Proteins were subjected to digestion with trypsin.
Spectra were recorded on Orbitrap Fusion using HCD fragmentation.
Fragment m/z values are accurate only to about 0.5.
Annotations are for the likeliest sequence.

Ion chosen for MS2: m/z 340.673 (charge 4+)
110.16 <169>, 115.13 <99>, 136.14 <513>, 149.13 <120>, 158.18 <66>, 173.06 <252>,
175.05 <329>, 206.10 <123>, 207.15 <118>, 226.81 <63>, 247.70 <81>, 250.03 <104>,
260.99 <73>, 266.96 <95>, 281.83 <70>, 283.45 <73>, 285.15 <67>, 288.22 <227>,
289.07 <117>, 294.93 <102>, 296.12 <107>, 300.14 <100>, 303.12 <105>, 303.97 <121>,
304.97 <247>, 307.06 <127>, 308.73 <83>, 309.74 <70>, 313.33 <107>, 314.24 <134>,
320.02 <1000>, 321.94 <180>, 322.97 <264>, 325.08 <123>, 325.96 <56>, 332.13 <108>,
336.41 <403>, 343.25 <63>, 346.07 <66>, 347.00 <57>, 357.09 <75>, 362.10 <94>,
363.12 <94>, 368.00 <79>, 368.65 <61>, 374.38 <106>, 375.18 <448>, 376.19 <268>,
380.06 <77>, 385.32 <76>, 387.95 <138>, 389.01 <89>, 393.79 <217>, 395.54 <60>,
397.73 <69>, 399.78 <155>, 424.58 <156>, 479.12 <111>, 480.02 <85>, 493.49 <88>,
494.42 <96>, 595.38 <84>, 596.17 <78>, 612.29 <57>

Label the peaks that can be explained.
ion	m/z
y1	175.05
y2	288.22
y3	375.18
b2	320.02
b6^2+	424.58
b7^2+	493.49
y3-H2O	357.09
b2-NH3	303.12
p-H2O^4+	336.41
imm H	110.16
imm Y	136.14

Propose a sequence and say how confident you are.
YRC[+57.0215]DRPHSIR
Probability correct: 0.99
Also possible: none in contention

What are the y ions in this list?
y1, y2 and y3.

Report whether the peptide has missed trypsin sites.
1 altogether: after R2.